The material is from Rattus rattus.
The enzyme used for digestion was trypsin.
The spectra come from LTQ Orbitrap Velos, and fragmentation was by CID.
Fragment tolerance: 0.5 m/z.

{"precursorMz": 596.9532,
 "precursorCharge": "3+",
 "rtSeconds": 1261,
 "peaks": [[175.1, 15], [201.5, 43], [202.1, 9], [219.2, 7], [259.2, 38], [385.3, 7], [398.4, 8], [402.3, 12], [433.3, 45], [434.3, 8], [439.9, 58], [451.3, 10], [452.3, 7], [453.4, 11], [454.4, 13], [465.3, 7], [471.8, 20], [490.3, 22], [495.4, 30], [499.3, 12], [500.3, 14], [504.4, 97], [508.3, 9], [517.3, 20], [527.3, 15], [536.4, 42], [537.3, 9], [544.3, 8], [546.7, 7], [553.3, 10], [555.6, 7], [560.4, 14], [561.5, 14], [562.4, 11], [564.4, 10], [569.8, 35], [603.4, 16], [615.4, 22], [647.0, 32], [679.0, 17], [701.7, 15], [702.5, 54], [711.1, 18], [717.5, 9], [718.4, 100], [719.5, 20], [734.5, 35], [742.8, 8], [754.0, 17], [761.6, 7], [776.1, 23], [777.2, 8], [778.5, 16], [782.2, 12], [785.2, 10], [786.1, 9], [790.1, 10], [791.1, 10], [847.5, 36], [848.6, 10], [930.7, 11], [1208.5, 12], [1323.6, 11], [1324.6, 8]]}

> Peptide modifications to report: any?
Yes. To report: an iTRAQ 8-plex tag on the N-terminus and oxidation on M6.

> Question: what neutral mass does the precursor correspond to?
The expression (m/z − 1.00728) × 3 evaluates to 1787.838 Da.

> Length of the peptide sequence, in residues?
12 residues in total.

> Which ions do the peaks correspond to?
y1+ 175.1
y3+ 402.3
y4+ 517.3
y4++ 259.2
y6++ 398.4
y7++ 471.8
y8++ 536.4
y11++ 679.0
b1+ 433.3
b2+ 490.3
b3+ 603.4
b4+ 718.4
b5+ 847.5
y3-NH3+ 385.3
y4-H2O+ 499.3
y4-NH3+ 500.3
y5-NH3+ 615.4
y8-H2O++ 527.3
b1+ 13C 434.3
b4+ 13C 719.5
b5+ 13C 848.6

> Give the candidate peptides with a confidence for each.
1. [iTRAQ8plex]-QGLDEM[Oxidation]YDDARR (0.99)

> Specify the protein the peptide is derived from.
RUN and FYVE domain containing 2 (Rufy2, A0A0G2K4D6, Rattus norvegicus), residues 423 to 434.